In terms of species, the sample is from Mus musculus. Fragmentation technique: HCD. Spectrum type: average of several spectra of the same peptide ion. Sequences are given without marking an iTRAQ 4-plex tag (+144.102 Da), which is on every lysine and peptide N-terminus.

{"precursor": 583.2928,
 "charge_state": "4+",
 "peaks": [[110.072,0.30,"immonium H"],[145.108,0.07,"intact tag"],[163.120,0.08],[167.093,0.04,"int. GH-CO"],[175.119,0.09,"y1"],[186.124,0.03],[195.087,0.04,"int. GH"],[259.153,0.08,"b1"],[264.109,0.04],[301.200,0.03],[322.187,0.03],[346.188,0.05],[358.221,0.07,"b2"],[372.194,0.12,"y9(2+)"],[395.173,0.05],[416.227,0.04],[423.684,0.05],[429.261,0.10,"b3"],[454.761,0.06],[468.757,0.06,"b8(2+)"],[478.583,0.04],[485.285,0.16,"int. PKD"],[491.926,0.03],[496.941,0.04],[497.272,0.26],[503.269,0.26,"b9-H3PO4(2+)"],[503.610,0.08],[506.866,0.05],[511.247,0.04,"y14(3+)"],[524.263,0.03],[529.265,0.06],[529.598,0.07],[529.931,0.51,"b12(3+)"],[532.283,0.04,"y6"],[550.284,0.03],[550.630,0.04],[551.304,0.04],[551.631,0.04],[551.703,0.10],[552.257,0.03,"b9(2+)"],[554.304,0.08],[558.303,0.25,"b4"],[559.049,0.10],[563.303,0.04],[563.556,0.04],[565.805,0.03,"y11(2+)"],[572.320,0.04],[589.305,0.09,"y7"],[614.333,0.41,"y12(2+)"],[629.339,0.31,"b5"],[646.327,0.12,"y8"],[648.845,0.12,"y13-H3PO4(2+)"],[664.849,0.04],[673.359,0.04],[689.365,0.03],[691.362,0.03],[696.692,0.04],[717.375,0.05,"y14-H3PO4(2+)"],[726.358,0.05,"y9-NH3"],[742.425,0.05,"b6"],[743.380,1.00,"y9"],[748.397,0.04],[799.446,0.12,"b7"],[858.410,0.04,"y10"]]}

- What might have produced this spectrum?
  1. NVAEALGHS[Phospho]PKDPGGGGGSVR - 99%

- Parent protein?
  Interferon regulatory factor 2-binding protein 1 (Irf2bp1, Q8R3Y8), residues 428 to 448.